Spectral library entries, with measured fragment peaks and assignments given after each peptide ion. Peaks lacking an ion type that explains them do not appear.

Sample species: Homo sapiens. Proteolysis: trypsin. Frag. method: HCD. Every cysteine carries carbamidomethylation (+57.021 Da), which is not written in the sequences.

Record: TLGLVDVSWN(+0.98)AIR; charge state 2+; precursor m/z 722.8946
143.118 <136> <int LG-CO>
159.076 <48> <int N(+0.98)A-CO>
171.113 <105> <int LG>
175.119 <309> <y(1)>
187.072 <131> <int N(+0.98)A>
187.144 <999> <a(2)>
197.129 <60> <b(2)-H2O>
215.139 <621> <b(2)>
254.151 <95> <b(3)-H2O>
270.181 <66> <int GLV>
272.161 <862> <b(3)>
284.197 <51> <int LGL>
288.205 <65> <y(2)>
359.241 <845> <y(3)>
367.235 <72> <b(4)-H2O>
385.207 <63> <int GLVD>
457.245 <48> <y(4)-NH3>
466.303 <60> <b(5)-H2O>
474.268 <306> <y(4)>
660.347 <233> <y(5)>
747.379 <539> <y(6)>
846.447 <449> <y(7)>
961.474 <948> <y(8)>
1060.544 <769> <y(9)>
1173.632 <84> <y(10)>
1230.650 <571> <y(11)>
Estimated probability: 99%

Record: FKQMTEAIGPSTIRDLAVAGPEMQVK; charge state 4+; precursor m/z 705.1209
199.108 <281> <int PE-CO>
201.123 <165> <int DL-CO>
227.103 <561> <int PE>
228.134 <227> <int QV>
229.119 <96> <int DL>
246.181 <333> <y(2)>
260.106 <215> <int QM>
276.169 <168> <b(2)>
284.123 <206> <int GPE>
357.215 <172> <y(3)-NH3>
366.192 <608> <y(6)(2+)>
374.240 <145> <y(3)>
394.701 <152> <y(7)(2+)>
486.198 <310> <int PEMQ>
505.278 <380> <y(4)>
585.270 <143> <int PEMQV>
616.312 <159> <y(5)-H2O>
634.324 <299> <y(5)>
731.376 <682> <y(6)>
765.367 <197> <b(6)>
788.397 <969> <y(7)>
818.391 <254> <b(7)-H2O>
836.394 <476> <b(7)>
838.421 <172> <b(15)(2+)>
859.440 <999> <y(8)>
906.500 <350> <y(17)(2+)>
921.474 <178> <b(17)-H2O(2+)>
930.487 <226> <b(17)(2+)>
930.989 <308> <b(17)(2+) M+1>
934.996 <348> <y(18)(2+)>
958.509 <146> <y(9)>
1006.506 <155> <b(9)>
1029.540 <145> <y(10)>
Estimated probability: 99%